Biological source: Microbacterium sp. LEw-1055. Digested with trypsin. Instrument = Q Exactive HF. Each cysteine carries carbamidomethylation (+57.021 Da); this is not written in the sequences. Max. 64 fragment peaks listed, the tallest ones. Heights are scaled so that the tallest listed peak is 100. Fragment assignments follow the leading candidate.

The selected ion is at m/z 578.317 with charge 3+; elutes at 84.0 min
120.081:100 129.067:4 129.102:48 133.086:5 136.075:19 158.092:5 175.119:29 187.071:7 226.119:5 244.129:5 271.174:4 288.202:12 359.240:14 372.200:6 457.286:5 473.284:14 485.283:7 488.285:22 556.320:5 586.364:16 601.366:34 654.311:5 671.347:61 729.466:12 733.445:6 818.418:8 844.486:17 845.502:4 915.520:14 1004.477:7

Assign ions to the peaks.
y1 (175.119); y2 (288.202); y3 (359.240); y4 (488.285); y5 (601.366); y6 (729.466); y7 (844.486); y8 (915.520); b4 (372.200); b5 (485.283); b6 (556.320); b7 (671.347); b8 (818.418); b10 (1004.477); y1-NH3 (158.092); y2-NH3 (271.174); b7-NH3 (654.311); a5 (457.286); GA internal (129.067); AD internal (187.071); DK internal (244.129); imm. F (120.081)

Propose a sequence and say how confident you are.
RGASIADFADKLEALR
Certainty: 99%

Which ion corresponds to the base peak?
m/z 120.081: imm. F, the immonium ion of phenylalanine.

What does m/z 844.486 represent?
m/z 844.486 is assigned as y7, that is, the last 7 residues (DKLEALR), charge 1+.